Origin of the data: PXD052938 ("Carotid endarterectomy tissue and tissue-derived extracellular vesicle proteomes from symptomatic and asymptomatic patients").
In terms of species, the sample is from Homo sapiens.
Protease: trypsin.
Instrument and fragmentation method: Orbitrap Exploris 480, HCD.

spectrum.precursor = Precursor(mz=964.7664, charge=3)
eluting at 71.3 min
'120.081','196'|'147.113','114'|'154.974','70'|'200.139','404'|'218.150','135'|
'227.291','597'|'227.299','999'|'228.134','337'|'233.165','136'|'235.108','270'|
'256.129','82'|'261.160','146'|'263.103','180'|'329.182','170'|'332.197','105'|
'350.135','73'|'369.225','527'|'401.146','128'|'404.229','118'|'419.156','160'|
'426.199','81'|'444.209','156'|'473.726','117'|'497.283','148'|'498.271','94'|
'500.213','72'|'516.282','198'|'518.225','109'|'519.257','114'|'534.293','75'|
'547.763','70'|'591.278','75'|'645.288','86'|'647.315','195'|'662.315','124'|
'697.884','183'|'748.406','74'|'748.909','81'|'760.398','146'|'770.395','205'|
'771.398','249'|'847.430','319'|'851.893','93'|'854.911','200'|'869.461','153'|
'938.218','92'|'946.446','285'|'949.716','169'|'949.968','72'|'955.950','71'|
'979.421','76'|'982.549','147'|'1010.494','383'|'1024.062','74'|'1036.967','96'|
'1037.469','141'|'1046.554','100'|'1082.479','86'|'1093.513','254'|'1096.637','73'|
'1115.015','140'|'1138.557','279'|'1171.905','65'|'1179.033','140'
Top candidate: DFSSVEGVSM(+15.99)EPGTFNVFPC(+57.02)YQ(+0.98)LHK
Match probability: 0.75
Other candidates: DFSSVEGVSMEP(+15.99)GTFNVFPC(+57.02)YQ(+0.98)LHK (prob. 0.05)
The peaks do not settle the modification site.
Fragment annotation for the leading candidate: imm F 120.081 | y1 147.113 | a2 235.108 | b2 263.103 | b3 350.135 | b4-H2O 419.156 | y7++ 473.726 | b5-H2O 518.225 | y14++ 854.911 | y7 946.446 | y8 1093.513 | y20++ 1179.033